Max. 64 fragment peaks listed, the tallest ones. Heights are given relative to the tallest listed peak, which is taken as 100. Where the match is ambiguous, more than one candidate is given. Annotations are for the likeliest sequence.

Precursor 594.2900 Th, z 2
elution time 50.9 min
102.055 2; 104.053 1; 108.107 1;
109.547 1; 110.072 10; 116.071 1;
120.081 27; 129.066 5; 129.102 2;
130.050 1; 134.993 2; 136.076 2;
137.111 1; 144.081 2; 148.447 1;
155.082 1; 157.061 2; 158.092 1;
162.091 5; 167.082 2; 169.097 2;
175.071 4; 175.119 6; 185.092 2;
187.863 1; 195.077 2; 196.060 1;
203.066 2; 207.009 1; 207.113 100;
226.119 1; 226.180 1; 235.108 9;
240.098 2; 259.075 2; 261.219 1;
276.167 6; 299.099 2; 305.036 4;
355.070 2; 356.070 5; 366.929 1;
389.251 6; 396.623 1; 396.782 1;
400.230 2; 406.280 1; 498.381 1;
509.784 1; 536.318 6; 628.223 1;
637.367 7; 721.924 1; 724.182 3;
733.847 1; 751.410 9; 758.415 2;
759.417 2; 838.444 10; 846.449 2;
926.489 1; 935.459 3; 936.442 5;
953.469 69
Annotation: 175.119 [y1], 276.167 [y2], 389.251 [y3], 536.318 [y4], 637.367 [y5], 751.410 [y6], 838.444 [y7], 953.469 [y8], 235.108 [b2], 158.092 [y1-NH3], 935.459 [y8-H2O], 936.442 [y8-NH3], 207.113 [a2], 175.071 [int N[+0.9840]S-CO], 203.066 [int N[+0.9840]S], 120.081 [imm. F]
Candidate: SFN[+0.9840]SNTFLTR
Certainty: 0.99
Elemental formula: C52H78N14O18
Calculated mass: 1186.5619 Da
Protein: Ran GTPase-activating protein 1 (RANGAP1, P46060)
Position in protein: 506-515
Taxon: Homo sapiens
Stretches of unproven order: S1-F2

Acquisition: The biological material was derived from Homo sapiens. Conditions of this sample: strain: U2OS; material: cells; method: Q Exactive HF; fraction: F2. Tandem mass spectra were obtained by HCD.